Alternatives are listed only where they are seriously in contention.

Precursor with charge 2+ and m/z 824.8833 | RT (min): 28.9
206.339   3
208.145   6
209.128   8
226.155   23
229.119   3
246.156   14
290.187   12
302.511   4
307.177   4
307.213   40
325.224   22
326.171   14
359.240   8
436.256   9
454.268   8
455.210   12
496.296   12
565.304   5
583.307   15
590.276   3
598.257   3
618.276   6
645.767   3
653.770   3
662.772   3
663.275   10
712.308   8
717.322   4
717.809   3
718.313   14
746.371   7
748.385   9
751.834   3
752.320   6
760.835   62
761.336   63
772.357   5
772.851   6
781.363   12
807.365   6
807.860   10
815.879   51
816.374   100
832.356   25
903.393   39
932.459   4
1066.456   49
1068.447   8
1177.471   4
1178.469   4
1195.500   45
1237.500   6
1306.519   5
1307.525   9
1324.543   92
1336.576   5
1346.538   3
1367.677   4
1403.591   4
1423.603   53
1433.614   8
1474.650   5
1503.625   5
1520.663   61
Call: KPVEEYANC(cys)HLAR (prob. 0.90)
PTMs: cysteinylation on C9
Elemental formula: C69H109N21O22S2
Theoretical neutral mass: 1647.7497 Da
Mass error: +1.4 ppm
Matched intensity: 87%
Backbone bonds with an ion: 12 of 12
Protein match: Serotransferrin (TF, P02787)
Position in protein: 588-600
Precursor neutral mass: 1647.752 Da
Order not shown by the fragments: none
Fragment matches:
y(2): 246.16
y(3): 359.24
y(4): 496.30
y(5): 718.31
y(6): 832.36
y(7): 903.39
y(8): 1066.46
y(9): 1195.50
y(9)++: 598.26
y(10): 1324.54
y(10)++: 662.77
y(11): 1423.60
y(11)++: 712.31
y(12): 1520.66
y(12)++: 760.84
b(2): 226.16
b(3): 325.22
b(4): 454.27
b(5): 583.31
b(6): 746.37
b(10)++: 645.77
b(12): 1474.65
y(9)-NH3: 1178.47
y(10)-H2O: 1306.52
y(10)-NH3: 1307.53
y(10)-H2O++: 653.77
y(12)-NH3: 1503.63
y(12)-H2O++: 751.83
y(12)-NH3++: 752.32
b(2)-H2O: 208.15
b(2)-NH3: 209.13
b(3)-H2O: 307.21
b(4)-H2O: 436.26
b(5)-H2O: 565.30
prec-H2O++: 815.88
prec-NH3++: 816.37
int. VE: 229.12
int. PVE: 326.17
int. PVEE: 455.21
int. PVEEY: 618.28
y(12)++ isotope: 761.34

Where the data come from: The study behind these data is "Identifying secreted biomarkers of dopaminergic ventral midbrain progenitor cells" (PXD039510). The sample originates from Homo sapiens. Sample details: method: label-free LC-MS/MS, Q Exactive HF-X. The protease used was trypsin. Fragmentation type: HCD.